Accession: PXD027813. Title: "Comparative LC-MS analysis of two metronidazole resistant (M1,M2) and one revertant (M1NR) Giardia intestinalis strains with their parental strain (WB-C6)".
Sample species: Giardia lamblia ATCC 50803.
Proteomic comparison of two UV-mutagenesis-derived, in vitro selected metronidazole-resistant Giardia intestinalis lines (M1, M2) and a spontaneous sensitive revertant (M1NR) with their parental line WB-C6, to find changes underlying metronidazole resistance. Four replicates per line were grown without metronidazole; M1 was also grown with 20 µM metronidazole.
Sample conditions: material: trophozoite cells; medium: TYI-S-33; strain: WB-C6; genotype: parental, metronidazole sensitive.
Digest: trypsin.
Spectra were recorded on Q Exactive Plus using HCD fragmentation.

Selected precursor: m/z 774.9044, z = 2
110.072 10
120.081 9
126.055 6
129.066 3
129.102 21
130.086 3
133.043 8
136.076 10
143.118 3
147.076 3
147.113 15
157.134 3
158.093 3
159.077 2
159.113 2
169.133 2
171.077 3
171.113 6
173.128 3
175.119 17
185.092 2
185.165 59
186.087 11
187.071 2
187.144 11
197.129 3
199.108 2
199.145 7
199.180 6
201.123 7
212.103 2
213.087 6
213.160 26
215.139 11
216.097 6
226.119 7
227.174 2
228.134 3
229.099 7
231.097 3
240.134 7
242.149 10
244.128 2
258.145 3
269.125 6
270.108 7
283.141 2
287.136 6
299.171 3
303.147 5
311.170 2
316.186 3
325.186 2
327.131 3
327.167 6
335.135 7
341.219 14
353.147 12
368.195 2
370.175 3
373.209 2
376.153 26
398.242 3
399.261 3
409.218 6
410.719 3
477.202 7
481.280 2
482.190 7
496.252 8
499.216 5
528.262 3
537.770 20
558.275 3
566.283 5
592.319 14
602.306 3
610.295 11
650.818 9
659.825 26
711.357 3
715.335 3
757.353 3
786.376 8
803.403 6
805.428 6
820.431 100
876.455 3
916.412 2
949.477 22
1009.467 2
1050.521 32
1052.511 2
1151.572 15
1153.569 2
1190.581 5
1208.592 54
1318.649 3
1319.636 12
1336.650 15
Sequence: VIQGTTEPLNSAYR 99%
Chemical formula: C67H109N19O23
Calculated monoisotopic mass: 1547.7944 Da
Cleavages seen: 10 of 13
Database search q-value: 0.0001
Protein's organism: Giardia intestinalis
Observed mass: 1547.794 Da
What each peak is:
820.431	y(7)
185.165	a(2)
1208.592	y(11)
1050.521	y(9)
213.160	b(2)
659.825	y(12)-H2O++
949.477	y(8)
175.119	y(1)
1151.572	y(10)
1336.650	y(12)
341.219	b(3)
1319.636	y(12)-NH3
186.087	internal QG
610.295	y(5)
136.076	immonium Y
242.149	internal IQ
496.252	y(4)
213.087	internal TE-H2O
287.136	internal QGT
803.403	y(7)-NH3
269.125	internal QGT-H2O
409.218	y(3)
1190.581	y(11)-H2O
410.719	y(7)++
398.242	b(4)
231.097	internal TE
228.134	internal LN
299.171	internal IQG
158.093	y(1)-NH3
1318.649	y(12)-H2O
325.186	internal PLN
481.280	b(5)-H2O
159.077	internal GT